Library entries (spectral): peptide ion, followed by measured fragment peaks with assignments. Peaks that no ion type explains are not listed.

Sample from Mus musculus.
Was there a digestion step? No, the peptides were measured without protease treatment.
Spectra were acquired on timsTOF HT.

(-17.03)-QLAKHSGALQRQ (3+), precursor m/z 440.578
431.2405/1000 "y3"
448.7407/175 "y8^2"
512.7818/95 "y9^2"
533.3209/110 "a5"
539.2939/141 "y10-H2O^2"
544.3206/890 "y4"
548.3019/131 "y10^2"
561.3152/118 "b5"
578.8180/131 "b11-NH3^2"
655.3461/101 "y6-NH3"
672.3810/150 "y6"
759.4150/108 "y7"
776.3996/186 "b8"
Match confidence: 99%

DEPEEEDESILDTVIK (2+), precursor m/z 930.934
245.0789/22 "b2"
356.1463/36 "internal-EPE"
460.3182/26 "y4"
471.1688/48 "b4"
485.1881/26 "internal-EPEE"
575.3466/74 "y5"
582.2057/21 "b5-H2O"
600.2177/124 "b5"
688.4256/92 "y6"
729.2537/62 "b6"
799.8969/66 "y14-H2O^2"
801.5101/67 "y7"
808.8997/1000 "y14^2"
888.5333/42 "y8"
921.9260/32 "p-H2O^2"
1017.5727/32 "y9"
1132.6077/47 "y10"
1261.6447/38 "y11"
1390.6967/17 "y12"
Match confidence: 99%

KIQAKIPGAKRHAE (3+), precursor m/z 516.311
212.1375/55 "b4-H2O^2"
328.1955/76 "internal-QAK"
356.1568/45 "y3"
370.2459/61 "b3"
390.2558/56 "b7^2"
424.2334/38 "y8-H2O^2"
424.2513/107 "b4-NH3"
424.7202/60 "y8-NH3^2"
433.2355/872 "y8^2"
435.9164/61 "y12^3"
441.2806/215 "b4"
489.7842/71 "y9^2"
510.3106/138 "p-H2O^3"
510.6342/327 "p-NH3^3"
510.9704/341 "p-NH3^3 isotope"
512.2513/53 "y4"
553.8206/45 "y10^2"
569.3783/374 "b5"
589.3450/112 "y11^2"
644.3645/84 "y12-H2O^2"
644.8625/358 "y12-NH3^2"
647.3779/55 "internal-PGAKRH"
653.3735/224 "y12^2"
664.4529/119 "b6-H2O"
682.4617/125 "b6"
709.9118/169 "y13^2"
711.3922/94 "y6"
768.4095/216 "y7"
865.4641/1000 "y8"
Match confidence: 99%